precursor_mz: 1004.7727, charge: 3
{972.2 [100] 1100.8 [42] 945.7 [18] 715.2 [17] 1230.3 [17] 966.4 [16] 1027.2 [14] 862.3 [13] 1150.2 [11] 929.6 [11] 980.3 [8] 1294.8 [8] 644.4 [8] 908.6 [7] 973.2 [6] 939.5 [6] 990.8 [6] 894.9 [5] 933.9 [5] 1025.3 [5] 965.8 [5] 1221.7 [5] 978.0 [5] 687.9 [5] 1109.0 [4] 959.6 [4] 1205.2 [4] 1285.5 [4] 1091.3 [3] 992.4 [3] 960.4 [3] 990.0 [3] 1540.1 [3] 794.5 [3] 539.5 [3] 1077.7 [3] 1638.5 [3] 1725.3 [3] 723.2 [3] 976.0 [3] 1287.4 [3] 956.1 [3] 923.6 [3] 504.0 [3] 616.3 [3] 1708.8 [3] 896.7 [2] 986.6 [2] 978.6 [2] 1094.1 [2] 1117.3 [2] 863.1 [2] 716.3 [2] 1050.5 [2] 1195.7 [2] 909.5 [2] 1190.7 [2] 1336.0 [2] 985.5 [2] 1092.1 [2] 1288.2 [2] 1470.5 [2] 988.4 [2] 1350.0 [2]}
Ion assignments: {"794.5": "y7", "1077.7": "y10 +APD", "1190.7": "y11 +L", "644.4": "y12^2+ +P", "687.9": "y13^2+ +S", "894.9": "y17^2+", "945.7": "y18^2+ +T", "1027.2": "y19^2+ +Y", "1100.8": "y20^2+ +F", "1150.2": "y21^2+ +V", "1230.3": "y22^2+ +C(+57.02)", "1294.8": "y23^2+ +E", "1638.5": "b14", "908.6": "y9-H3PO4", "988.4": "y9-H2O", "896.7": "y18-H3PO4^2+", "978.0": "y19-H3PO4^2+", "929.6": "y25-H3PO4^3+", "616.3": "b6-H3PO4", "715.2": "b7-H3PO4", "862.3": "b8-H3PO4", "1025.3": "b9-H3PO4", "1336.0": "b25-H3PO4^2+", "972.2": "precursor-H3PO4^3+", "716.3": "b7-H3PO4 13C"}
What it could be:
#1 AGS(+79.97)EEC(+57.02)VFYTDEVASPLAPDLAKAS(+79.97)PK, very strong
Modified residues: phosphorylation on S3, carbamidomethylation on C6 and phosphorylation on S25
Chemical formula: C125H196N30O50P2S
Calculated mass: 3011.2913 Da
Matched intensity: 69%
Bond coverage: 12 of 26
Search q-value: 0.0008
Protein: Protein MTSS 2 (Mtss2, Q6P9S0)
Neutral mass: 3011.296 Da

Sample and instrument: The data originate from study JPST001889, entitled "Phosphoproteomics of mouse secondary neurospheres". Source species: Mus musculus. Conditions of this sample: material: secondary neurospheres (neural stem cells). Digestion of the proteins employed trypsin. The instrument was LTQ Orbitrap. Fragments were measured at unit resolution, so match them within 0.5 m/z.